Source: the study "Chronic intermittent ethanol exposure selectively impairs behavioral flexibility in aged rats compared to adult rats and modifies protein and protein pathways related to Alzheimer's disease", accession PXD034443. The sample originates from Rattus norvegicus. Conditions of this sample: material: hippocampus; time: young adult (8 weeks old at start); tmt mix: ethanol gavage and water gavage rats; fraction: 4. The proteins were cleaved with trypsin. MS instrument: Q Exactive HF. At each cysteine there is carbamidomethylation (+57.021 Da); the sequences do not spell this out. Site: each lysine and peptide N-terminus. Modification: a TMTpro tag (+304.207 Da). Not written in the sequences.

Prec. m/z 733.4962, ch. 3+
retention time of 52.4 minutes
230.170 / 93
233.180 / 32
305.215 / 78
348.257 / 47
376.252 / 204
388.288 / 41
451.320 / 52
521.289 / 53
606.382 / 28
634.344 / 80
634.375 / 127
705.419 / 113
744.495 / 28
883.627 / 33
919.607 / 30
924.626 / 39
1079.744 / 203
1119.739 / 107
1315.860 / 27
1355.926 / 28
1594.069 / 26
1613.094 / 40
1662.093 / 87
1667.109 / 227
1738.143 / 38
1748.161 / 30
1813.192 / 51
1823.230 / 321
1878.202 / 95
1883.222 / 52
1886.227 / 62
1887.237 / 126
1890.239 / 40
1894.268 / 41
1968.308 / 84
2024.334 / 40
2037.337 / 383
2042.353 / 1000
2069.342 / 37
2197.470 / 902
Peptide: APLTKPVKK [firm]
Mods: only the fixed ones; Chemical formula: C78[13C]28H184N16[15N]8O23; Error: -0.0 ppm; Share of listed intensity explained: 23%; Taxon: Rattus norvegicus; Precursor neutral mass: 2197.467 Da
Explained peaks: 1823.230 -> y8, 376.252 -> b1, 1079.744 -> y4, 1119.739 -> b5, 305.215 -> tag ion, 451.320 -> y1, 348.257 -> a1, 1613.094 -> y6, 883.627 -> y2, 1748.161 -> b8, 744.495 -> PLTK internal, 1315.860 -> b7